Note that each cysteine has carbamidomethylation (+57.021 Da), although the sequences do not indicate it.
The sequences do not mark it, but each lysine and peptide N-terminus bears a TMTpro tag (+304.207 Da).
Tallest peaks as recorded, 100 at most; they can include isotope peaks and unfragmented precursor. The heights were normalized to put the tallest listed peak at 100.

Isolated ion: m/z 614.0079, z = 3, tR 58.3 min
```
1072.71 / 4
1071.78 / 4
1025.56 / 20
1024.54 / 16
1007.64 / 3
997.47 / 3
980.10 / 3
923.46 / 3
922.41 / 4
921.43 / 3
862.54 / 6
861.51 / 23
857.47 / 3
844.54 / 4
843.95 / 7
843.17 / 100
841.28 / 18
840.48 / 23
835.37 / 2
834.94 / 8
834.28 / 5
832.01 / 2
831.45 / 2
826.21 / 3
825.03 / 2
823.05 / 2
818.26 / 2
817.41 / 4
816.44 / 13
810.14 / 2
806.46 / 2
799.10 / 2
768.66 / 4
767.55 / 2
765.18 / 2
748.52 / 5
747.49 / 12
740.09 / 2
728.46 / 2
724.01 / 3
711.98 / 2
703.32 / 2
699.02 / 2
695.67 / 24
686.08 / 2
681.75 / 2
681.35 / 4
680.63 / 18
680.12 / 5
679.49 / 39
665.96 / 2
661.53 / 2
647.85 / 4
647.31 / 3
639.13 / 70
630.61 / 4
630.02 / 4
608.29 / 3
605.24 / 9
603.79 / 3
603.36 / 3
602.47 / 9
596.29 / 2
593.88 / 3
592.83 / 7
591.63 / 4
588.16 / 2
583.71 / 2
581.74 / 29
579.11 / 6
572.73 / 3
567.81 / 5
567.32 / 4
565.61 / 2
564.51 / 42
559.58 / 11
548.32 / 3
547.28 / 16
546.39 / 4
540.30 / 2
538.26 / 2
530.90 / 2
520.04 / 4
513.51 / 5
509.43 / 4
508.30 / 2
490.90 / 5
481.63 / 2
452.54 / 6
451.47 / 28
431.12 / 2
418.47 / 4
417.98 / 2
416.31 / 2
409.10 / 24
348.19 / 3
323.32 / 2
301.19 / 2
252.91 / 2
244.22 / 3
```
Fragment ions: 409.10 = y4^2; 418.47 = b1; 451.47 = y1; 452.54 = y1 13C; 546.39 = y2-H2O; 547.28 = y6^2 or b2; 564.51 = y2; 565.61 = y2 13C; 581.74 = b7^2; 639.13 = b8^2; 679.49 = y3; 695.67 = b9^2; 747.49 = b4; 748.52 = b4 13C; 816.44 = y4; 817.41 = y4 13C; 861.51 = b5; 862.54 = b5 13C; 1024.54 = b6
Proposed peptides: {"LEAENYHDIK": 0.99}
Modifications: only the fixed ones; Mass error: -0.3 ppm; Bonds covered: 7 of 9; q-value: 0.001; Source protein: Spectrin beta chain, non-erythrocytic 1 (Sptbn1, Q62261); Location: 488-497; Observed mass: 1839.002 Da; Specificity: one end was not made by the enzyme; Order not shown by the fragments: E2-E4

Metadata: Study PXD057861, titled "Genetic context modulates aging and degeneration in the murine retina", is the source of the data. organism=Mus musculus. The sample: material: retina; mixed conditions: nine mouse strains at 4, 12 and 18 months, both sexes, plus pooled carrier channel. Digestion protease: trypsin. Fragmentation was carried out by CID, with Orbitrap Eclipse as the instrument. Fragment tolerance: 0.5 m/z.